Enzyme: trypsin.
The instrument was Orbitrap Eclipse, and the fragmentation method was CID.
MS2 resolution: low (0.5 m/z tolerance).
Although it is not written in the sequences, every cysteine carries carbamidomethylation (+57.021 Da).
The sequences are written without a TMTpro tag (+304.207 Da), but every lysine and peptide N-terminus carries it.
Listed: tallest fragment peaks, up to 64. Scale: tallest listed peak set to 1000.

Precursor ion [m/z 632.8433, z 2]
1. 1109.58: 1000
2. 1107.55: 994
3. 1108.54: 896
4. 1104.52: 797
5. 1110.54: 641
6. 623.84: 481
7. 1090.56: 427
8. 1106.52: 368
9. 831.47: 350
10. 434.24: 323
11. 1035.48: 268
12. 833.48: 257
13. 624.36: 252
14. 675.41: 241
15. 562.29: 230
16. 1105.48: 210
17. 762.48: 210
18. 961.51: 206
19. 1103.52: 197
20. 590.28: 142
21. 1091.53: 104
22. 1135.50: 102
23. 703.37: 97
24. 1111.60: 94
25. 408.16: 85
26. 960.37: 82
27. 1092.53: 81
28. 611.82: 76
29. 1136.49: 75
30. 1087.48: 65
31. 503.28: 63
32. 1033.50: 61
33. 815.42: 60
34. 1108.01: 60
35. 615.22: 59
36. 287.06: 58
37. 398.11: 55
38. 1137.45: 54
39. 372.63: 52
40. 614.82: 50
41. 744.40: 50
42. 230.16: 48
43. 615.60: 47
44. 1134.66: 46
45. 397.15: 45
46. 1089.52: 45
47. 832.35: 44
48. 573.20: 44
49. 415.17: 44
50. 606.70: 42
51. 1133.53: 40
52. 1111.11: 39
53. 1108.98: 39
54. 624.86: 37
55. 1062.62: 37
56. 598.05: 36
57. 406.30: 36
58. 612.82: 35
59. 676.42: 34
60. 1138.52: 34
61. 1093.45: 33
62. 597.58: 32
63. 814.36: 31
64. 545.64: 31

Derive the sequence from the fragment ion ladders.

For the precursor at m/z 632.8433 in charge state 2+, the neutral mass is 1263.672 Da.

y series, reading in from the C-terminus, initial value water plus a proton (19.018):
y? 503.28: +484.26 = a gap, not read here
y? 590.28: +87.00 = S
y? 703.37: +113.09 = L/I
y? 831.47: +128.10 = Q
Delta (MH+ - last y): 433.21 = E with the terminal +304.21

The b-ion series, read from the N-terminus, with a start of 1.007 (one proton):
b1 434.24: +433.23 = E with the terminal +304.21
b2 562.29: +128.05 = Q
b3 675.41: +113.12 = L/I
b4 762.48: +87.07 = S
b5 833.48: +71.00 = A
b6 961.51: +128.03 = Q
b7 1090.56: +129.05 = E
From the final b ion to the full peptide (MH+, water subtracted): 156.11 = R

The match is EQLSAQER (calculated mass 1263.674 Da). Caveat: nothing in these steps tells L from I.

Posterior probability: 99%
Labelled peaks: y4 (503.28), y5 (590.28), y6 (703.37), y7 (831.47), b1 (434.24), b2 (562.29), b3 (675.41), b4 (762.48), b5 (833.48), b6 (961.51), b7 (1090.56), y3-NH3 (415.17), y5-NH3 (573.20), y7-NH3 (814.36), b4-H2O (744.40), b5-H2O (815.42), a1 (406.30), a7 (1062.62), precursor-H2O²⁺ (623.84), b3 13C (676.42), y7 13C (832.35), b7 13C (1091.53)